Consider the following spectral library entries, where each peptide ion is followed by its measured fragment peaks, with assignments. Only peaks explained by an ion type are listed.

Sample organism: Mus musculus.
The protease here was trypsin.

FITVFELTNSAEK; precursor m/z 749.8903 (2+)
<peaks>
- [233.167, 0.049] a2
- [261.154, 0.108] b2
- [277.116, 0.059] int. FE
- [347.189, 0.049] y3
- [434.217, 0.049] y4
- [519.755, 0.112] y9++
- [569.287, 0.066] y10++
- [611.291, 0.044] y11-NH3++
- [611.794, 0.054] y11-NH3++ isotope
- [619.812, 0.048] y11++
- [649.313, 0.552] y6
- [719.369, 0.069] b6-H2O
- [737.388, 0.092] b6
- [740.876, 0.115] precursor-H2O++
- [762.392, 0.639] y7
- [891.433, 0.477] y8
- [1038.497, 1.000] y9
- [1137.582, 0.149] y10
- [1238.620, 0.555] y11
- [1498.756, 0.140] precursor
</peaks>
Certainty: confident, 99%